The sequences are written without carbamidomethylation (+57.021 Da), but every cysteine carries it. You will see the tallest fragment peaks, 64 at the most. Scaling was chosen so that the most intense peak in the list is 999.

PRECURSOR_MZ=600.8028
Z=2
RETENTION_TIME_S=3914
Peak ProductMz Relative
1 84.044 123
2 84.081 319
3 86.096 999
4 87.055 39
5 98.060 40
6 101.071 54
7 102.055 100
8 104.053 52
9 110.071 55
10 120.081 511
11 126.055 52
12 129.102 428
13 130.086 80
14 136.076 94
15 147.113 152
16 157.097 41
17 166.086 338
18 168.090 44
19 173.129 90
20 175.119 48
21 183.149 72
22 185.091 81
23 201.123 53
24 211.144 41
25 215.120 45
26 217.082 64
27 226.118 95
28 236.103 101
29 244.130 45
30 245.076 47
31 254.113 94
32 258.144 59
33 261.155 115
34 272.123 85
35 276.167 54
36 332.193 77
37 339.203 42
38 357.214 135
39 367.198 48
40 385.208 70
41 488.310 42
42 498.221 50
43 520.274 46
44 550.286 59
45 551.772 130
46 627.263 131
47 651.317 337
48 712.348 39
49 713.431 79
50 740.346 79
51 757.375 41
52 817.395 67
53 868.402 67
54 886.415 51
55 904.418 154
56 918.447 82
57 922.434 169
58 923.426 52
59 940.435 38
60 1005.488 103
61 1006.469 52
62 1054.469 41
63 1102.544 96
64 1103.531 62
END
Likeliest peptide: KEVYMPSSIF, very high, 99%
PTMs: none
Molecular formula: C56H85N11O16S
Monoisotopic mass: 1199.5896 Da
Intensity explained: 58%
Bonds covered: 6 of 9
Cleavage: one end was not made by the enzyme
Residues whose order the peaks leave open: K1-E2, P6-S8
Marked peaks: 166.086 y1; 550.286 y5; 258.144 b2; 357.214 b3; 520.274 b4; 651.317 b5; 922.434 b8; 339.203 b3-H2O; 817.395 b7-H2O; 904.418 b8-H2O; 157.097 int. PS-CO; 173.129 int. SI-CO; 185.091 int. PS; 201.123 int. SI; 254.113 int. PSS-H2O; 272.123 int. PSS; 385.208 int. PSSI; 84.044 imm. E-H2O; 84.081 imm. K-NH3; 86.096 imm. L/I; 102.055 imm. E; 104.053 imm. M; 120.081 imm. F; 136.076 imm. Y

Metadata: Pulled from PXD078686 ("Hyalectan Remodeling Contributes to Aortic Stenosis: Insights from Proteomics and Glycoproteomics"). The sample was taken from Homo sapiens. Experimental condition: material: aortic valve leaflet; extract: 4 M guanidine hydrochloride extract (core matrisome), deglycosylated. Enzyme used for proteolysis: trypsin. How were the spectra acquired? On Q Exactive HF, using HCD.